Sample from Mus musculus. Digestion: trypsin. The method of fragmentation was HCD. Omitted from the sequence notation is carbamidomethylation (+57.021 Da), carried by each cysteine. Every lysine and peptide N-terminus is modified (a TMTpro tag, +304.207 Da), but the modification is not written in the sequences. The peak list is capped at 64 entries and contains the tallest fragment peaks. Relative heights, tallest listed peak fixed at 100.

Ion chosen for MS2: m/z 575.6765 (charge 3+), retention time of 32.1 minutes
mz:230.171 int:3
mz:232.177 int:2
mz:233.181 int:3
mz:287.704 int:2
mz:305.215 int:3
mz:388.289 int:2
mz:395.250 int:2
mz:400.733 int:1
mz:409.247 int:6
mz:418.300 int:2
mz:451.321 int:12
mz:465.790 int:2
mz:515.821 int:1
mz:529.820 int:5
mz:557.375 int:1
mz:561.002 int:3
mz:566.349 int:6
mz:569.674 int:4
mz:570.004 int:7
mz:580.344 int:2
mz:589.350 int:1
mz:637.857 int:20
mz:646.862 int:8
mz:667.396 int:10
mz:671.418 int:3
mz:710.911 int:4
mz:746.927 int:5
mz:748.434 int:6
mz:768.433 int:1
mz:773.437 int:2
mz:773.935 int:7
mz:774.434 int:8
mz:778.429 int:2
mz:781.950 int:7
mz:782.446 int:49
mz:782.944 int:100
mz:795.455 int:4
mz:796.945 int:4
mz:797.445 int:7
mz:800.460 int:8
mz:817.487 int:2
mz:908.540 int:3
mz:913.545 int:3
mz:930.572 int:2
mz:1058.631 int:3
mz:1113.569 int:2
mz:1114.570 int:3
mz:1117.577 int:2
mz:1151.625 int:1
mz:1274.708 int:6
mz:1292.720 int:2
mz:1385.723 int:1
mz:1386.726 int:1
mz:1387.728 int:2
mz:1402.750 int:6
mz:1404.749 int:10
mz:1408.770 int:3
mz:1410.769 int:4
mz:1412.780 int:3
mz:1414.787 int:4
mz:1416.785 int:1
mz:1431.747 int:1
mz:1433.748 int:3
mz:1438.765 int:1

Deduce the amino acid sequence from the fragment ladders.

Neutral mass 1724.008 Da (precursor m/z 575.6765, 3+).

The y-ion series, read from the C-terminus, with a start of 19.018 (water plus a proton):
y1 451.321: +432.303 = K(+304.21)
y2 566.349: +115.028 = D
y3 667.396: +101.047 = T
y4 795.455: +128.059 = Q
y5 908.540: +113.085 = L/I
y7 1151.625: +243.085 = a gap that fits D + Q, or E + N, or G + W (order open)
The whole peptide (MH+) lies 573.39 above the last y ion, matching a gap that fits L/I + R, after taking off the terminal +304.21 (order open)

b ions, from the N-terminus, starting at a proton (1.007):
b1 418.300: +417.293 = L/I with the terminal +304.21
b(n) 817.487: +399.187 = a stretch of undetermined residues
b(n) 930.572: +113.085 = L/I
b(n) 1058.631: +128.059 = Q
b(n) 1274.708: +216.077 = a gap that fits D + T, or E + S (order open)
How far from the last b ion to MH+ minus water? 432.30 = K(+304.21)

Joining the ladders at b 418.300 and y 1151.625: 156.10 = R

Reading, N- to C-terminus: LR[243.085 Da]LQTDK (unresolved stretches are given as masses). L stands for leucine or isoleucine, which have the same mass.

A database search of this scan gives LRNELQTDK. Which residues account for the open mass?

243.085: NE, 243.086 by calculation
Its calculated mass is 1724.008 Da, and the precursor gives 1724.008.

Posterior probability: 0.99
Annotation: 637.857 is b8 2+, 451.321 is y1, 667.396 is y3, 800.460 is b4-NH3, 570.004 is prec-NH3 3+, 566.349 is y2, 1274.708 is b8, 409.247 is b4 2+, 529.820 is b6 2+, 795.455 is y4, 569.674 is prec-H2O 3+, 908.540 is y5, 913.545 is b5-NH3, 1058.631 is b6, 305.215 is whole tag, 671.418 is b3-NH3, 778.429 is y4-NH3, 580.344 is b7 2+, 930.572 is b5, 418.300 is b1, 817.487 is b4, 465.790 is b5 2+, 287.704 is b2 2+, 557.375 is b2-NH3, 1151.625 is y7, 400.733 is b4-NH3 2+